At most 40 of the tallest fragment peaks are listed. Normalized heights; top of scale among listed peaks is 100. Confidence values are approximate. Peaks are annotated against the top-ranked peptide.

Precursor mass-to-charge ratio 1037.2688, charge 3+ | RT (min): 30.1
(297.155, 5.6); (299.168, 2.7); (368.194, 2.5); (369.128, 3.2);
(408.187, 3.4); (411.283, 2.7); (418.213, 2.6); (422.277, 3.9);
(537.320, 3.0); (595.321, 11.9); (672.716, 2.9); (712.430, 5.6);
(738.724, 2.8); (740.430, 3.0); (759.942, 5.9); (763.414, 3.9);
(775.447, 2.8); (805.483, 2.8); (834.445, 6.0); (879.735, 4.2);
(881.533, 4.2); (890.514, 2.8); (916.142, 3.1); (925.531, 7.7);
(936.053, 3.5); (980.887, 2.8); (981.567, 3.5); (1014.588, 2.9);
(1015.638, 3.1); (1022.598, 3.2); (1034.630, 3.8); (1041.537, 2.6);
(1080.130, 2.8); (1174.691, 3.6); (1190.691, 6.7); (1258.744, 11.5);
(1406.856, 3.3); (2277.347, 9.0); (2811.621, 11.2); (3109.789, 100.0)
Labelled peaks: 3109.789 precursor | 595.321 b6 | 2811.621 y31 | 925.531 y21-NH3^2 | 1190.691 y13 | 834.445 b9 | 759.942 b16-H2O^2 | 297.155 internal QPA | 712.430 y7 | 422.277 internal KPPV | 763.414 b8 | 1022.598 y11 | 1080.130 b24^2 | 299.168 b3 | 368.194 internal AQPA
Top hit: AVQPAQPAAPLAKPPVVAAAAPAAAPAPAKPATK
Confidence: low
Precursor neutral mass: 3108.785 Da

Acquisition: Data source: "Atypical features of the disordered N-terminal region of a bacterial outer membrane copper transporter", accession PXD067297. Sample source (organism): Caulobacter vibrioides NA1000. Recorded for this sample: strain: NA1000; medium: PYE. Cleavage enzyme: trypsin. Instrument | timsTOF Pro.